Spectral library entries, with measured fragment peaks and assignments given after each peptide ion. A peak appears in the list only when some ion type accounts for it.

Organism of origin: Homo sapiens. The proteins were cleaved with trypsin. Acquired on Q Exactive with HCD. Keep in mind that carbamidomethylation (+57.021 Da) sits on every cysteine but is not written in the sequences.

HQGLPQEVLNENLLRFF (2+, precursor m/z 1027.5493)
* 110.072 -> 607 (imm(H))
* 120.081 -> 72 (imm(F))
* 186.088 -> 75 (int(QG))
* 226.119 -> 91 (int(PQ))
* 248.115 -> 117 (b2-H2O+)
* 249.099 -> 323 (b2-NH3+)
* 266.125 -> 917 (b2+)
* 299.172 -> 169 (int(QGL))
* 305.136 -> 109 (b3-H2O+)
* 323.147 -> 295 (b3+)
* 355.162 -> 62 (int(PQE))
* 408.236 -> 430 (a4+)
* 436.231 -> 1000 (b4+)
* 469.258 -> 83 (y3+)
* 582.342 -> 58 (y4+)
* 583.331 -> 39 (y9++)
* 661.343 -> 45 (b6+)
* 695.429 -> 42 (y5+)
* 790.382 -> 47 (b7+)
* 809.470 -> 97 (y6+)
* 809.931 -> 77 (y13++)
* 871.467 -> 55 (b15++)
* 871.971 -> 64 (b15++ iso1)
* 889.458 -> 63 (b8+)
* 938.512 -> 48 (y7+)
* 945.009 -> 35 (b16++)
* 945.503 -> 48 (b16++ iso1)
* 950.015 -> 47 (y16-H2O++)
* 950.513 -> 70 (y16-NH3++)
* 1002.533 -> 62 (b9+)
* 1018.542 -> 97 (precursor-H2O++)
* 1019.039 -> 208 (precursor-NH3++)
* 1052.557 -> 122 (y8+)
* 1165.641 -> 141 (y9+)
* 1264.706 -> 103 (y10+)
* 1393.755 -> 74 (y11+)
* 1601.844 -> 43 (y13-NH3+)
* 1618.865 -> 824 (y13+)
* 1731.942 -> 44 (y14+)
* 1732.933 -> 53 (y14+ iso1)
* 1788.969 -> 319 (y15+)
Chance of being right: 0.99

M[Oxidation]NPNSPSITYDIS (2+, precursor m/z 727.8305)
* 136.076 -> 759 (imm(Y))
* 201.124 -> 546 (y2-H2O+)
* 219.134 -> 243 (y2+)
* 262.087 -> 438 (b2+)
* 299.136 -> 273 (int(PNS))
* 302.171 -> 351 (int(SIT))
* 380.146 -> 1000 (int(TYD))
* 493.230 -> 111 (int(ITYD))
* 543.189 -> 110 (b5-NH3+)
* 560.215 -> 388 (b5+)
* 677.316 -> 424 (int(PSITYD))
* 744.299 -> 112 (b7+)
* 839.368 -> 184 (b8-H2O+)
* 840.360 -> 246 (b8-NH3+)
* 857.381 -> 372 (b8+)
* 940.410 -> 209 (b9-H2O+)
* 958.424 -> 198 (b9+)
* 1236.530 -> 266 (b11+)
Chance of being right: 0.99